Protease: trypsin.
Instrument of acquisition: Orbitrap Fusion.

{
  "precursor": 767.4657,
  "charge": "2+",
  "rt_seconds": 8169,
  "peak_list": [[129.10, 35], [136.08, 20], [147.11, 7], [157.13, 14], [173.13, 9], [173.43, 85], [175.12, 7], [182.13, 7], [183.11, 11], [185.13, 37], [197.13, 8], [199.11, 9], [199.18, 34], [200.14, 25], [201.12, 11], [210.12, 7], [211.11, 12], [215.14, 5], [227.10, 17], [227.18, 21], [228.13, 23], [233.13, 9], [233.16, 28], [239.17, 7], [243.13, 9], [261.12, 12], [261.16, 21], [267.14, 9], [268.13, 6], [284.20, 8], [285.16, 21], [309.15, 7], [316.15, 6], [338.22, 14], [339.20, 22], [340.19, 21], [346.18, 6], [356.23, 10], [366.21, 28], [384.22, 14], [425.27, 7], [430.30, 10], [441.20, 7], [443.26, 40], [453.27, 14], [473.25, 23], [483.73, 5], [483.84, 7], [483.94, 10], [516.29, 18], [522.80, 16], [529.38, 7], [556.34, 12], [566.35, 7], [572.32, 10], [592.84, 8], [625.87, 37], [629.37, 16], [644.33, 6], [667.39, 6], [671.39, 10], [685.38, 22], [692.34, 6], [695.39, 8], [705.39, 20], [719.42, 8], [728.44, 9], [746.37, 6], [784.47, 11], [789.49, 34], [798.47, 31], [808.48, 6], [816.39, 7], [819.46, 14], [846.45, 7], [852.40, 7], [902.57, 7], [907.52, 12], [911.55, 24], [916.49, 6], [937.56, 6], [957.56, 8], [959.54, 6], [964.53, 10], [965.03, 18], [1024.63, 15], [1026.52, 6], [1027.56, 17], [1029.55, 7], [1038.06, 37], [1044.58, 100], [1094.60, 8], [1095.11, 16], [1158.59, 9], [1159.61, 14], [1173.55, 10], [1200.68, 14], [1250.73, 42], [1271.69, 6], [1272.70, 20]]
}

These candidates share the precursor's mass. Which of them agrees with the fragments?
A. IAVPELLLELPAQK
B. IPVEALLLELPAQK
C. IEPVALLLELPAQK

A, which is IAVPELLLELPAQK. Matched b and y ions: 11 for A, 7 for B and 9 for C.

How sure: 99%
Peak annotations: 1250.73 is y11, 443.26 is y4, 185.13 is b2, 625.87 is y11(2+), 129.10 is y1-H2O, 798.47 is y7, 911.55 is y8, 685.38 is y6, 1024.63 is y9, 157.13 is a2, 556.34 is y5, 284.20 is b3, 147.11 is y1
Probable second peptide in the scan: IFLDSDLVIGIGNR, charge 2, m/z 766.43; its peaks: 175.12 is y1, 261.16 is b2, 346.18 is y3, 516.29 is y5, 629.37 is y6, 728.44 is y7, 1271.69 is y12